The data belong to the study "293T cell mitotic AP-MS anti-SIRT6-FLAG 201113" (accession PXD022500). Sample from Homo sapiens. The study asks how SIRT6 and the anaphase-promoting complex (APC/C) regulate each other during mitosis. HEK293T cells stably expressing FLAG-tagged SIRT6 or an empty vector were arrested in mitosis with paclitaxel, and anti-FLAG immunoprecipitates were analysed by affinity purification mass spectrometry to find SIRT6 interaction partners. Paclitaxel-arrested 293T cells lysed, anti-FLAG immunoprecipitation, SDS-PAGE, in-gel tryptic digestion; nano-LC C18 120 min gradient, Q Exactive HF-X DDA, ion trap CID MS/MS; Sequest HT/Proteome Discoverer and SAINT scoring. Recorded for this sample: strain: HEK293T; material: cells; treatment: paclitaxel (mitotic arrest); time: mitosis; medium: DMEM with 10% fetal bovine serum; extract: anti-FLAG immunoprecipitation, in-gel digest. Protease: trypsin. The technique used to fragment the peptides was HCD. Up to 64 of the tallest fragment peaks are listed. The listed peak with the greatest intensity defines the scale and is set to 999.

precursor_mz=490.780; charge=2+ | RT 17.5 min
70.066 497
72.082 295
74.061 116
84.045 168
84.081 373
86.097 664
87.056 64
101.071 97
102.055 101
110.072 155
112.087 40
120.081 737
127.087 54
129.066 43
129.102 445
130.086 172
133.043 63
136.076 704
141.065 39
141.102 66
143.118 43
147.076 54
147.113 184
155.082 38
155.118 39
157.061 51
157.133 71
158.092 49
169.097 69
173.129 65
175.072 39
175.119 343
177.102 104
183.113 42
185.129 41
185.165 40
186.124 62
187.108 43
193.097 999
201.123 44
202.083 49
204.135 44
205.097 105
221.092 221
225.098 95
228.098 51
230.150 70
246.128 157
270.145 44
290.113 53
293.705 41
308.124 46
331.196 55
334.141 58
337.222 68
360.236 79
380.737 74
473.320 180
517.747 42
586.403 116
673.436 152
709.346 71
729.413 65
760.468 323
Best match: GYSSLLK[Carbamidomethyl]R
Confidence: 0.90
Mods: carbamidomethylation on K7
Formula: C43H73N13O13
Explained intensity: 46%
Cleavages seen: 6 of 7
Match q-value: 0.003
Protein match: Probable ATP-dependent RNA helicase DDX5 (DDX5, P17844)
Residues: 517-524
Species: Homo sapiens
Observed mass: 979.545 Da
Order taken from the database: G1-Y2
Matched peaks:
  193.097 a2
  136.076 imm. Y
  86.097 imm. L/I
  175.119 y1
  760.468 y6
  221.092 b2
  473.320 y3
  673.436 y5
  586.403 y4
  360.236 y2
  380.737 y6^2
  337.222 y5^2
  173.129 int. SL-CO
  147.076 int. SS-CO
  290.113 b3-H2O
  157.061 int. SS-H2O
  158.092 y1-NH3
  308.124 b3
  201.123 int. SL
  183.113 int. SL-H2O
  293.705 y4^2
  112.087 imm. R-NH3
  175.072 int. SS